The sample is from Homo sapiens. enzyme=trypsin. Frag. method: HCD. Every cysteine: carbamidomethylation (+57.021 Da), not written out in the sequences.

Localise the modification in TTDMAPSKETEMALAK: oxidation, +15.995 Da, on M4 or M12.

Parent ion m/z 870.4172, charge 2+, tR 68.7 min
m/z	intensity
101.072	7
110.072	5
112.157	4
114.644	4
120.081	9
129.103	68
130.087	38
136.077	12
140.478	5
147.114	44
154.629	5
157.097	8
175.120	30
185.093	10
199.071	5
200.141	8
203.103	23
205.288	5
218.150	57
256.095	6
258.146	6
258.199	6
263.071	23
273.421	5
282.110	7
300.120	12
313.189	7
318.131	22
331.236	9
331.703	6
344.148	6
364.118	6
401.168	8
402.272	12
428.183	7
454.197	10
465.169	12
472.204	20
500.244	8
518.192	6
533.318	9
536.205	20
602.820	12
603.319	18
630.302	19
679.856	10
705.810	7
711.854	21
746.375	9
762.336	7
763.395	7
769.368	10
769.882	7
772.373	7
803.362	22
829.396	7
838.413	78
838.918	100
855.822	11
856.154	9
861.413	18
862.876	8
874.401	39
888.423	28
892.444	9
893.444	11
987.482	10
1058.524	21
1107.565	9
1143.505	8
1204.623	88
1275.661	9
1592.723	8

The modification must be on M4, not on M12, to fit b5 at 536.205, y11++ at 602.820 and y11 at 1204.623. The site of modification is M4; the peptide is TTDM[+15.9949]APSKETEMALAK.

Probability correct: 0.99
Ion assignments: [(147.11, "y1"), (218.15, "y2"), (331.24, "y3"), (402.27, "y4"), (533.32, "y5"), (763.40, "y7"), (892.44, "y8"), (1107.57, "y10"), (1204.62, "y11"), (602.82, "y11++"), (1275.66, "y12"), (711.85, "y13++"), (769.37, "y14++"), (203.10, "b2"), (318.13, "b3"), (465.17, "b4"), (536.21, "b5"), (129.10, "y1-H2O"), (130.09, "y1-NH3"), (200.14, "y2-H2O"), (746.38, "y7-NH3"), (679.86, "y13-CH4SO++"), (185.09, "b2-H2O"), (300.12, "b3-H2O"), (401.17, "b4-CH4SO"), (472.20, "b5-CH4SO"), (518.19, "b5-H2O"), (838.41, "precursor-CH4SO++"), (861.41, "precursor-H2O++"), (313.19, "internal PSK"), (364.12, "internal TDM[+15.9949]"), (603.32, "y11++ isotope"), (838.92, "precursor-CH4SO++ isotope")]